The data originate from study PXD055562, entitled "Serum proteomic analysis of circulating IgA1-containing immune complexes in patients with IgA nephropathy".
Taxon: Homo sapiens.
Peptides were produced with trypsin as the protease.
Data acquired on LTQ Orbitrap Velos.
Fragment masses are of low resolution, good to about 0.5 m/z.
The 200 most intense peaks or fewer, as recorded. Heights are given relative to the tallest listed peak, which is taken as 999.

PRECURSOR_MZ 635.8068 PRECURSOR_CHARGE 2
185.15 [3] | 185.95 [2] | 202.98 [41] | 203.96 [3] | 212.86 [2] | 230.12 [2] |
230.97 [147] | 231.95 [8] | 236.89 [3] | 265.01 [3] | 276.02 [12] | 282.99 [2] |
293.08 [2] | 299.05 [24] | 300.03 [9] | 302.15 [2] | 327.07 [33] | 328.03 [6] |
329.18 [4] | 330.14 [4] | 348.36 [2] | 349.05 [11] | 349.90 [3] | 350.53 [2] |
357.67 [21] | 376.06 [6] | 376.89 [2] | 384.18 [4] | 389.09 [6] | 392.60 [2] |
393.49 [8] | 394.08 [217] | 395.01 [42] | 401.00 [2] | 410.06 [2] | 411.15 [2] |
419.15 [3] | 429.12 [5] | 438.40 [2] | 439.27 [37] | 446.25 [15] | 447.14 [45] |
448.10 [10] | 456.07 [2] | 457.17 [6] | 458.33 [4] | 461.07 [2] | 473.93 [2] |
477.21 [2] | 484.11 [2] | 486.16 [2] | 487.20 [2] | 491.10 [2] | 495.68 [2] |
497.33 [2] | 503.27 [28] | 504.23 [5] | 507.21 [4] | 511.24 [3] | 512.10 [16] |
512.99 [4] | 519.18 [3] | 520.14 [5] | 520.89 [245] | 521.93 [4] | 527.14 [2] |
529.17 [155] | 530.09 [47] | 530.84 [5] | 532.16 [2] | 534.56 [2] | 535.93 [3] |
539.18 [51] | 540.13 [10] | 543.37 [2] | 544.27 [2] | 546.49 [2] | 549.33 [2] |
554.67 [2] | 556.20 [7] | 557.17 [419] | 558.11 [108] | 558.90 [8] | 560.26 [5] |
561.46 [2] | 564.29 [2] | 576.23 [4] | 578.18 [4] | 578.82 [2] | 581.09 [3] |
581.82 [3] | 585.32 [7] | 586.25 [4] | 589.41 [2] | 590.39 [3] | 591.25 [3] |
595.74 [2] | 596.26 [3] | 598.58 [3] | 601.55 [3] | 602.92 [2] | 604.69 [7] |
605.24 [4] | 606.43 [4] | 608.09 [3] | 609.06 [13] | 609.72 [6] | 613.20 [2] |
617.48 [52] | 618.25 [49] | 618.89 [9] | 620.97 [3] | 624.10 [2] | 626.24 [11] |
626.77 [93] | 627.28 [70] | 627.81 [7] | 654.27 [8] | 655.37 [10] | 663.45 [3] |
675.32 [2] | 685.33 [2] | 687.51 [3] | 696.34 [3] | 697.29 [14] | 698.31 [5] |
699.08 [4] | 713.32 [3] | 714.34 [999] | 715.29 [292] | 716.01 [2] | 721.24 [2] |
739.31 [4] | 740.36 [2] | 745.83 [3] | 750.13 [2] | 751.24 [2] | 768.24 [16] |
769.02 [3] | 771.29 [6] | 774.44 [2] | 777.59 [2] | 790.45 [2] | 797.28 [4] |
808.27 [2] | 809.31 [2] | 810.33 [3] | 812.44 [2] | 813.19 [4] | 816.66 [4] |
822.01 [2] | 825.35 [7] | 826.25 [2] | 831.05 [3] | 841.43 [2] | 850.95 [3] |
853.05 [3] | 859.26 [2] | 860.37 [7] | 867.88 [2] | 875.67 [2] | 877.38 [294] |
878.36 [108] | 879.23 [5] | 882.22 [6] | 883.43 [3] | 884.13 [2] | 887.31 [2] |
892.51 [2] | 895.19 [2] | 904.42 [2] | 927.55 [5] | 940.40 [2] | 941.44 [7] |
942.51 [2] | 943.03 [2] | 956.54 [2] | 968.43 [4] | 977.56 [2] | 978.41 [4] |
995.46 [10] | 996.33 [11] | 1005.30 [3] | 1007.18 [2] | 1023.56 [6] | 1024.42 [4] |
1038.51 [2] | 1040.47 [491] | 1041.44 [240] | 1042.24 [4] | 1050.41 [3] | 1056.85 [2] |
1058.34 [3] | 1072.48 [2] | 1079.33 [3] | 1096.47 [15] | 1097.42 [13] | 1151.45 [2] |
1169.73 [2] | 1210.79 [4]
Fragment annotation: y7 (714.34); y9 (1040.47); b4 (557.17); y8 (877.38); y7 isotope (715.29); y9++ (520.89); y9 isotope (1041.44); b3 (394.08); a4 (529.17); b2 (230.97); b4 isotope (558.11); y8 isotope (878.36); precursor-H2O++ (626.77); y6 (617.48); b4-H2O (539.18); b3 isotope (395.01); a2 (202.98); y8++ (439.27); y5 (503.27); y7++ (357.67); b4-H2O isotope (540.13); y5 isotope (504.23)
First choice: TEYYPNGGLTR
Probability: 99%
Monoisotopic mass: 1269.5990 Da
Error: +0.1 ppm
Bond coverage: 5 of 10
Taxon: Homo sapiens
Termini: one end was not made by the enzyme